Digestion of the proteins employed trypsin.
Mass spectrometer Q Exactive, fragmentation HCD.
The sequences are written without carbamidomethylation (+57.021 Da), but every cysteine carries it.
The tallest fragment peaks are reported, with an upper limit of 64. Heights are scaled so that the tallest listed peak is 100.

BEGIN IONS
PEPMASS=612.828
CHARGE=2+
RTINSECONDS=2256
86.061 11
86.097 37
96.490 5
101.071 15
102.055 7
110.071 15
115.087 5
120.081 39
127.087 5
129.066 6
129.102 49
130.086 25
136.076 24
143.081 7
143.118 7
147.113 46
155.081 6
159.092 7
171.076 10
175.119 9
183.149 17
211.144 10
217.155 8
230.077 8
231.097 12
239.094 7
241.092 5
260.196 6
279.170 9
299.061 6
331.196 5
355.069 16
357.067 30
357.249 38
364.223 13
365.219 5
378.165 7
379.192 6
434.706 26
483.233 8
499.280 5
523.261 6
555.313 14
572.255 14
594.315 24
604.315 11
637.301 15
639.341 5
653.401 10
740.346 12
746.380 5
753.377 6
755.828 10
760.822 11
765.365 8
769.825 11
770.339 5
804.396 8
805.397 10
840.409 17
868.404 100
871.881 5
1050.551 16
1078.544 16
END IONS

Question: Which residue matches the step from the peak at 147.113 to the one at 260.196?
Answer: gap=113.083; residue=leucine or isoleucine (L/I); residue mass=113.084

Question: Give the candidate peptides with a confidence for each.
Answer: {"DNWRPAQPLK": "almost certain"}

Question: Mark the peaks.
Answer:
| m/z | ion |
|---|---|
| 86.097 | Imm-L/I |
| 101.071 | Imm-Q |
| 129.102 | y1-H2O |
| 130.086 | y1-NH3 |
| 147.113 | y1 |
| 159.092 | Imm-W |
| 183.149 | int. PL-CO |
| 211.144 | int. PL |
| 230.077 | b2 |
| 260.196 | y2 |
| 357.249 | y3 |
| 434.706 | b7++ |
| 483.233 | b8++ |
| 555.313 | y9++ |
| 572.255 | b4 |
| 604.315 | precursor-NH3++ |
| 653.401 | y6 |
| 740.346 | b6 |
| 840.409 | a7 |
| 868.404 | b7 |
| 1050.551 | a9 |
| 1078.544 | b9 |

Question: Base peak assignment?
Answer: mz=868.404; ion=b7; description=the first 7 residues (DNWRPAQ), charge 1+